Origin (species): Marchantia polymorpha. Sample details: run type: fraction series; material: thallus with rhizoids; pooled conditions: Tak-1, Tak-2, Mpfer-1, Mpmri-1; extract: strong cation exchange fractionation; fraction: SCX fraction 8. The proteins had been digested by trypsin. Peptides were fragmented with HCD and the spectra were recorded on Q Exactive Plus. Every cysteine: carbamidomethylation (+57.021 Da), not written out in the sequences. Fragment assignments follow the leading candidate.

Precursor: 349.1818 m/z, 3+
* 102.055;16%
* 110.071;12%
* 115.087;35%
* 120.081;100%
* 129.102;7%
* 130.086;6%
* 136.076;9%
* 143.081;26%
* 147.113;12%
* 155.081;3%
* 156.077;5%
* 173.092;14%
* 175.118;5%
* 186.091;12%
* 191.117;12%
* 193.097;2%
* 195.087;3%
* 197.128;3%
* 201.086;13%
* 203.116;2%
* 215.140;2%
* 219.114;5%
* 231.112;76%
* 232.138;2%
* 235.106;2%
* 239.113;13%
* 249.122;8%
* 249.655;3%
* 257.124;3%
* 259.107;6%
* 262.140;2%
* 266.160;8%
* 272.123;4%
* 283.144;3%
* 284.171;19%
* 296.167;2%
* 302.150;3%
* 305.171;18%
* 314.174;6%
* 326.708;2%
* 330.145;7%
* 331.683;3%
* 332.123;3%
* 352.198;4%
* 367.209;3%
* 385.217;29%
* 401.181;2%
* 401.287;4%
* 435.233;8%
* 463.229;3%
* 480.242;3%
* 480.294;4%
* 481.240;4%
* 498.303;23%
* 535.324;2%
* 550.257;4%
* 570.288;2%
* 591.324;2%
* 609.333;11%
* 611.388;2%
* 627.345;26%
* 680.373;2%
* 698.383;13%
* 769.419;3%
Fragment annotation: 147.11 -> y1 +K, 284.17 -> y2 +H, 385.22 -> y3 +T, 498.30 -> y4 +L, 249.66 -> y4^2+, 627.35 -> y5 +E, 314.17 -> y5^2+, 698.38 -> y6 +A, 769.42 -> y7 +A, 129.10 -> y1-H2O, 130.09 -> y1-NH3, 266.16 -> y2-H2O, 367.21 -> y3-H2O, 480.29 -> y4-H2O, 609.33 -> y5-H2O, 305.17 -> y5-H2O^2+, 680.37 -> y6-H2O, 259.11 -> b2-H2O, 330.15 -> b3-H2O, 401.18 -> b4-H2O, 102.06 -> a1, 249.12 -> a2, 115.09 -> internal-AA-CO, 143.08 -> internal-AA, 173.09 -> internal-AE-CO, 191.12 -> internal-FA-CO, 197.13 -> internal-LT-H2O, 201.09 -> internal-AE, 215.14 -> internal-LT, 219.11 -> internal-FA, 239.11 -> internal-TH, 272.12 -> internal-AAE, 352.20 -> internal-LTH, 481.24 -> internal-ELTH, 110.07 -> immonium H, 120.08 -> immonium F
Top hit: EFAAELTHK (99%)
Mods: none | Formula: C47H72N12O15 | Calculated monoisotopic mass: 1044.5240 Da | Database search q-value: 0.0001 | Source protein: Geranylgeranyl diphosphate synthase (AXG93_2253s1070, A0A176VUZ2) | Protein positions: 451-459 | Observed mass: 1044.524 Da